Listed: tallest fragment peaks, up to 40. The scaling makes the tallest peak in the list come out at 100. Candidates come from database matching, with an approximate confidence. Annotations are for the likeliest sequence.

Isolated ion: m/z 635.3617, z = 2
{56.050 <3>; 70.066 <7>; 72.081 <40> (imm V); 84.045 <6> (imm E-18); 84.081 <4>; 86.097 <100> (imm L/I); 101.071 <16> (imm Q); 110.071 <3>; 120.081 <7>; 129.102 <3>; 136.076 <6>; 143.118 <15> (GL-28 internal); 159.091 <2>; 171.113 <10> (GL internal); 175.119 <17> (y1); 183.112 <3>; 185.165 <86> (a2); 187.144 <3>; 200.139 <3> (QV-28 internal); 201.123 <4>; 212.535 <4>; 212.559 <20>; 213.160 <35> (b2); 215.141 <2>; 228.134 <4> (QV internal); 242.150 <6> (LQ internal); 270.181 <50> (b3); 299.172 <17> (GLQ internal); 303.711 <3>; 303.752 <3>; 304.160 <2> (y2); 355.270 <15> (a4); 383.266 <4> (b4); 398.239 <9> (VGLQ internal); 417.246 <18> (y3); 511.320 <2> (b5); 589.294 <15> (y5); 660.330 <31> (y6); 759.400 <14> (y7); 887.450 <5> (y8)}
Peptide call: LVGLQVAGDLER
Estimated probability: 0.99
Modified residues: none
Elemental formula: C55H96N16O18
Matched intensity: 87%
Backbone bonds with an ion: 9 of 11
Termini: one end was not made by the enzyme
Residues whose order the peaks leave open: L1-V2, G8-D9

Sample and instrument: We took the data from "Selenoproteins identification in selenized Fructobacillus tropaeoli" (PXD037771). This sample is of Fructobacillus tropaeoli origin. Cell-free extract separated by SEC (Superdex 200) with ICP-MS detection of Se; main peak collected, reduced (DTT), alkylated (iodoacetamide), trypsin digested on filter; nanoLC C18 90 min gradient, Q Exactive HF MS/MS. Experimental condition: strain: CRL 2034; material: cell-free extract; medium: MRSf; time: 24 h growth; extract: size-exclusion chromatography selenium peak fraction, trypsin digest. The digestion used trypsin. Note that the data were acquired on Q Exactive HF with HCD fragmentation.